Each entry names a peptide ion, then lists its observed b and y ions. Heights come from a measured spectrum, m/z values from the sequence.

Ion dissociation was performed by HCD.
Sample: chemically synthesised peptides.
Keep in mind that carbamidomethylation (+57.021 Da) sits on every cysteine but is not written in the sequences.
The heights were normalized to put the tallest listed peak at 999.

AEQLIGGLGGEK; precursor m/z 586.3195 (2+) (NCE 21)
617.325,999 (y7)
730.409,549 (y8)
442.230,450 (b4)
555.314,360 (b5)
329.146,340 (b3)
843.493,310 (y9)
486.280,280 (y10^2)
560.304,150 (y6)
971.552,150 (y10)
201.087,140 (b2)
390.198,80 (y4)
612.335,70 (b6)
333.177,30 (y3)
782.441,30 (b8)
147.113,20 (y1)
365.708,20 (y8^2)
503.282,20 (y5)
550.801,20 (y11^2)
669.357,20 (b7)
839.462,20 (b9)
1025.526,20 (b11)

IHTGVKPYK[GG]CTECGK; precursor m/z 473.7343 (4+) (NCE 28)
467.243,999 (b11^3)
593.615,899 (y14^3)
628.774,749 (y9^2)
594.255,709 (y5)
251.150,649 (b2)
364.165,490 (y3)
493.208,410 (y4)
547.929,380 (y13^3)
508.288,330 (b5)
147.113,310 (y1)
754.286,280 (y6)
462.216,190 (y10^3)
204.134,150 (y2)
764.882,150 (b12^2)
692.821,140 (y10^2)
419.518,130 (y9^3)
510.257,120 (b12^3)
742.355,110 (y11^2)
770.866,110 (y12^2)
498.716,100 (y7^2)
514.246,100 (y12^3)
409.219,80 (b4)
433.561,80 (b10^3)
636.383,80 (b6)
352.198,70 (b3)
448.753,50 (b8^2)
996.424,50 (y7)
318.695,40 (b6^2)
377.647,40 (y6^2)
380.217,40 (b9^3)
821.390,40 (y13^2)

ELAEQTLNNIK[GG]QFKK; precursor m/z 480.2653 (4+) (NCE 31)
567.325,999 (y8^2)
623.867,430 (y9^2)
792.473,310 (y5)
510.303,300 (y7^2)
674.391,300 (y10^2)
147.113,240 (y1)
559.309,210 (y13^3)
453.282,130 (y6^2)
550.335,130 (y4)
314.171,120 (b3)
275.208,100 (y2)
396.740,100 (y5^2)
905.557,100 (y6)
422.276,90 (y3)
243.134,80 (b2)
738.420,80 (y11^2)
443.214,70 (b4)
672.320,70 (b6)
571.272,50 (b5)
1019.600,50 (y7)
1133.643,40 (y8)
416.247,20 (y9^3)
275.671,10 (y4^2)

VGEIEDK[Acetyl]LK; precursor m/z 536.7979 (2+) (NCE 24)
973.520,999 (y8)
674.372,919 (y5)
787.456,659 (y6)
286.140,589 (b3)
157.097,320 (b2)
916.499,320 (y7)
545.329,290 (y4)
399.224,150 (b4)
147.113,130 (y1)
458.753,100 (y7^2)
487.264,90 (y8^2)
394.232,80 (y6^2)
528.266,80 (b5)
430.302,70 (y3)
926.483,70 (b8)
260.197,60 (y2)
643.293,30 (b6)
813.399,20 (b7)
337.690,10 (y5^2)

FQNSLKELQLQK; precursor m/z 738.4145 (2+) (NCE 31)
276.134,999 (b2)
1200.695,869 (y10)
886.536,659 (y7)
1201.658,569 (b10)
147.113,490 (y1)
388.255,450 (y3)
758.441,430 (y6)
600.851,400 (y10^2)
275.171,390 (y2)
1086.652,380 (y9)
629.398,320 (y5)
664.880,310 (y11^2)
1088.573,310 (b9)
960.515,300 (b8)
999.620,290 (y8)
390.177,250 (b3)
847.431,170 (b7)
544.790,150 (b9^2)
516.314,140 (y4)
665.362,90 (b11^2)
477.209,80 (b4)
590.293,70 (b5)

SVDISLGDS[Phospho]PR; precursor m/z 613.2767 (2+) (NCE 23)
811.335,999 (y7)
611.219,779 (y5)
302.135,639 (b3)
1039.446,639 (y9)
724.303,340 (y6)
187.108,320 (b2)
415.219,240 (b4)
924.419,190 (y8)
502.251,160 (b5)
272.172,130 (y2)
175.119,100 (y1)
554.197,70 (y4)
615.335,70 (b6)
439.170,50 (y3)

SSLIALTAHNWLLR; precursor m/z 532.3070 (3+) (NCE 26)
597.841,999 (y10^2)
654.383,739 (y11^2)
710.925,310 (y12^2)
562.322,240 (y9^2)
505.780,160 (y8^2)
288.155,130 (b3)
175.071,90 (b2)
838.468,80 (y6)
419.738,60 (y6^2)
701.409,60 (y5)
909.505,60 (y7)
1010.553,60 (y8)
455.256,50 (y7^2)
401.239,40 (b4)
754.441,40 (y13^2)
175.119,30 (y1)
587.366,30 (y4)
472.277,20 (b5)
288.203,10 (y2)
401.287,10 (y3)
1123.637,10 (y9)
1194.674,10 (y10)